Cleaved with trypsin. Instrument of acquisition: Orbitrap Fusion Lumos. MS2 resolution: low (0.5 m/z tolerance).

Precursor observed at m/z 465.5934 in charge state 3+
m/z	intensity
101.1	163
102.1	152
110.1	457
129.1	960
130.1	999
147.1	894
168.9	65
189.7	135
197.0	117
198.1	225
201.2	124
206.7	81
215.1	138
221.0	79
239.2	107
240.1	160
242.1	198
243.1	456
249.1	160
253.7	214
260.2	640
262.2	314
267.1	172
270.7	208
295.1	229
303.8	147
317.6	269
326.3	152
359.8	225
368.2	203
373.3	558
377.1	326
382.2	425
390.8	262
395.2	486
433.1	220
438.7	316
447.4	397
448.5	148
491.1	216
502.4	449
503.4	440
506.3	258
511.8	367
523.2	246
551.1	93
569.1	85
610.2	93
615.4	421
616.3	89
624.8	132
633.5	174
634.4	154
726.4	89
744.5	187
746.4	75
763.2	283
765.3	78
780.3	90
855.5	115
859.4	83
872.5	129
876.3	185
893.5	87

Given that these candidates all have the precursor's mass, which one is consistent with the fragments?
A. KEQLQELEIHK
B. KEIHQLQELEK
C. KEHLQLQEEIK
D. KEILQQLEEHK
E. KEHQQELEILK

E
Matched b and y ions per candidate: 6 for A, 6 for B, 9 for C, 7 for D and 21 for E.

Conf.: very strong
Annotated peaks: 147.1 y(1), 260.2 y(2), 373.3 y(3), 502.4 y(4), 615.4 y(5), 744.5 y(6), 872.5 y(7), 395.2 b(3), 198.1 b(3)²⁺, 523.2 b(4), 262.2 b(4)²⁺, 326.3 b(5)²⁺, 780.3 b(6), 390.8 b(6)²⁺, 893.5 b(7), 447.4 b(7)²⁺, 511.8 b(8)²⁺, 129.1 y(1)-H2O, 242.1 y(2)-H2O, 855.5 y(7)-NH3, 240.1 b(2)-H2O, 101.1 a(1), 130.1 b(2)²⁺ or y(1)-NH3, 624.8 b(10)²⁺ or y(10)-H2O²⁺, 110.1 immonium H, 616.3 y(5) iso1